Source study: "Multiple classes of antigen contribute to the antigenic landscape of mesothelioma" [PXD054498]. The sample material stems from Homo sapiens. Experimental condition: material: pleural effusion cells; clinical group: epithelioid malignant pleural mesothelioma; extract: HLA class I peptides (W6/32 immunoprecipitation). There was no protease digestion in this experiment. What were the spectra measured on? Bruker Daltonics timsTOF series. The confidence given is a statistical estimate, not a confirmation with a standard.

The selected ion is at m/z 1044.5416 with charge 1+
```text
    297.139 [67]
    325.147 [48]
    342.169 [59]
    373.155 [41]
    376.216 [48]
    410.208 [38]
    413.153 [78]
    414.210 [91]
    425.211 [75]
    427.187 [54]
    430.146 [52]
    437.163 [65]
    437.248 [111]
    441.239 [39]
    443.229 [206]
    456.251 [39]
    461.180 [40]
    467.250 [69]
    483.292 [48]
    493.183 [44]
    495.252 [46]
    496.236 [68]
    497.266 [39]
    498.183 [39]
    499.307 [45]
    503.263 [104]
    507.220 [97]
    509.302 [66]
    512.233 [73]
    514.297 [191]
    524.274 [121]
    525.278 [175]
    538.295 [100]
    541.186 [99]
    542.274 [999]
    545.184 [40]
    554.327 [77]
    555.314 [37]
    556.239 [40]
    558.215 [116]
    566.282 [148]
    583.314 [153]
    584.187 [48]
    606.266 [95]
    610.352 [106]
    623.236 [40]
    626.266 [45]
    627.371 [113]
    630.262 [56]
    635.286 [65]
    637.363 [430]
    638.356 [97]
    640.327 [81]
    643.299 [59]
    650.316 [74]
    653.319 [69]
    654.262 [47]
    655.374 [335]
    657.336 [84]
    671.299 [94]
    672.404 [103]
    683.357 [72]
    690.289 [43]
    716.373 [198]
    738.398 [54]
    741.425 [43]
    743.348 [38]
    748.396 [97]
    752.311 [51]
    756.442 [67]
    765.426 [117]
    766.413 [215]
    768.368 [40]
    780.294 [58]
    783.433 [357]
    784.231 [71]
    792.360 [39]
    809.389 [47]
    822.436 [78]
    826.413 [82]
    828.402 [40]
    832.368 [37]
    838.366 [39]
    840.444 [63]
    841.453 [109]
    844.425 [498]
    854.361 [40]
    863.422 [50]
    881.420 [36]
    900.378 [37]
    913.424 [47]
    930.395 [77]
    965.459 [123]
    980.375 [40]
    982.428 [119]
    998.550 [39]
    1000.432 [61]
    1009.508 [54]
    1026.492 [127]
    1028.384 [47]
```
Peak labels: y4 at 503.263; y7 at 716.373; y8 at 844.425; b5 at 443.229; b6 at 542.274; b7 at 655.374; b8 at 783.433; b9 at 840.444; b5-H2O at 425.211; b6-H2O at 524.274; b6-NH3 at 525.278; b7-H2O at 637.363; b7-NH3 at 638.356; b8-H2O at 765.426; b8-NH3 at 766.413; b9-H2O at 822.436; a6 at 514.297; a7 at 627.371
ID: TVQGGVLQGW (confidence 99%)
Mods: none; Elemental formula: C47H73N13O14; Error: -5.4 ppm; Matched intensity: 45%; Cleavages seen: 7 of 9; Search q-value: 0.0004; Taxon: Homo sapiens; Neutral mass: 1043.534 Da